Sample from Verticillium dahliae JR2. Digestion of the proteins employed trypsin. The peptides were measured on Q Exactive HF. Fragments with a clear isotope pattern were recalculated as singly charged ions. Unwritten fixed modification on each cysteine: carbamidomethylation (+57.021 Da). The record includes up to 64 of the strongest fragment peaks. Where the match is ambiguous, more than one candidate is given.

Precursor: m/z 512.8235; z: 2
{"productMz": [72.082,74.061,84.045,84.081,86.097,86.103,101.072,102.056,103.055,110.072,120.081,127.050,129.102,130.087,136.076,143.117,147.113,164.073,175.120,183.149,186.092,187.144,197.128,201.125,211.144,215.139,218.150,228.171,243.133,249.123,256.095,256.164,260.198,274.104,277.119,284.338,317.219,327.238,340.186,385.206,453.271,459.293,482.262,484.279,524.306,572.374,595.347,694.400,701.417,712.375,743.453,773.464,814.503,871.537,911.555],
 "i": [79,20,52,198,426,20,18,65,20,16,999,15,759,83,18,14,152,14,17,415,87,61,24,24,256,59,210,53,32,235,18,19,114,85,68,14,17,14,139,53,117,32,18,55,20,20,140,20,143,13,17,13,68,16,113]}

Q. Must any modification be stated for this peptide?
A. No.

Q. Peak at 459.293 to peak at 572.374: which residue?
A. The observed gap, 113.081, agrees with the residue mass of leucine or isoleucine (L/I), 113.084.

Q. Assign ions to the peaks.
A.
ion	m/z
y2	218.150
y3	317.219
y5	459.293
y6	572.374
y7	701.417
y8	814.503
y9	911.555
b2	211.144
b4	453.271
y2-17	201.125
a2	183.149
internal IAA	256.164
internal PIE	340.186
internal EIAA	385.206
internal PIEIA	524.306
internal PIEIAA	595.347
imm(V)	72.082
imm(E-18)	84.045
imm(K-17)	84.081
imm(L/I)	86.097
imm(E)	102.056

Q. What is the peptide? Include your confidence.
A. LPIEIAAVKA
Chance of being right: 99%

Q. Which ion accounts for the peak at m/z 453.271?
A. The ion observed at m/z 453.271 is b4. It represents the first 4 residues (LPIE), charge 1+.

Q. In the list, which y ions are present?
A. y2, y3, y5, y6, y7, y8 and y9.